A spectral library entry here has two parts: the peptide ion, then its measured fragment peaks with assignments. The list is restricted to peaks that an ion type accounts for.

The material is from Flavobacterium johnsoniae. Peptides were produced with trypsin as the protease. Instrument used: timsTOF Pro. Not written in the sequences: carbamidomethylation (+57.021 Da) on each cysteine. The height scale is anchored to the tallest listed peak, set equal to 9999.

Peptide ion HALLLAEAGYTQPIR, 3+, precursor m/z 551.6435
mz: 322.1859, int: 1744 (b3)
mz: 374.7228, int: 1118 (b7++)
mz: 385.2545, int: 3435 (y3)
mz: 421.1732, int: 510 (int EAGY)
mz: 453.2484, int: 599 (y8++)
mz: 496.2870, int: 465 (y4-NH3)
mz: 513.3101, int: 2700 (y4)
mz: 530.3436, int: 608 (b5-H2O)
mz: 548.3527, int: 7109 (b5)
mz: 591.3999, int: 483 (a6)
mz: 614.3613, int: 5000 (y5)
mz: 619.3943, int: 5947 (b6)
mz: 730.4191, int: 474 (b7-H2O)
mz: 748.4347, int: 5937 (b7)
mz: 777.4185, int: 1798 (y6)
mz: 819.4706, int: 599 (b8)
mz: 834.4439, int: 9999 (y7)
mz: 876.4874, int: 715 (b9)
mz: 887.4697, int: 608 (y8-H2O)
mz: 905.4848, int: 2710 (y8)
ID confidence: almost certain

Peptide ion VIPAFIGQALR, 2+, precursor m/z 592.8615
mz: 544.3136, int: 3371 (y5)
mz: 657.4077, int: 3176 (y6)
mz: 804.4617, int: 5097 (y7)
mz: 875.5052, int: 3647 (y8)
mz: 972.5591, int: 9999 (y9)
ID confidence: almost certain

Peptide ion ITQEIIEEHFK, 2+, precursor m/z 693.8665
mz: 215.1356, int: 789 (b2)
mz: 258.1053, int: 516 (int QE)
mz: 294.1781, int: 648 (y2)
mz: 325.1848, int: 1842 (b3-H2O)
mz: 343.1960, int: 617 (b3)
mz: 396.1467, int: 820 (int EEH)
mz: 431.2437, int: 1265 (y3)
mz: 444.2452, int: 1204 (a4)
mz: 472.2413, int: 3156 (b4)
mz: 509.2357, int: 526 (int IEEH)
mz: 542.2725, int: 506 (y4-H2O)
mz: 560.2828, int: 1437 (y4)
mz: 577.7928, int: 4655 (y9-H2O++)
mz: 585.3273, int: 567 (b5)
mz: 620.8116, int: 617 (b10++)
mz: 637.3133, int: 445 (y10++)
mz: 637.8171, int: 627 (y10++ isotope)
mz: 680.3848, int: 972 (b6-H2O)
mz: 689.3230, int: 6000 (y5)
mz: 802.4063, int: 7538 (y6)
mz: 915.4905, int: 3857 (y7)
mz: 956.5081, int: 384 (b8)
mz: 1026.5232, int: 1022 (y8-H2O)
mz: 1044.5316, int: 5331 (y8)
mz: 1172.5883, int: 3593 (y9)
mz: 1273.6602, int: 830 (y10)
mz: 1386.7230, int: 9999 (p)
ID confidence: almost certain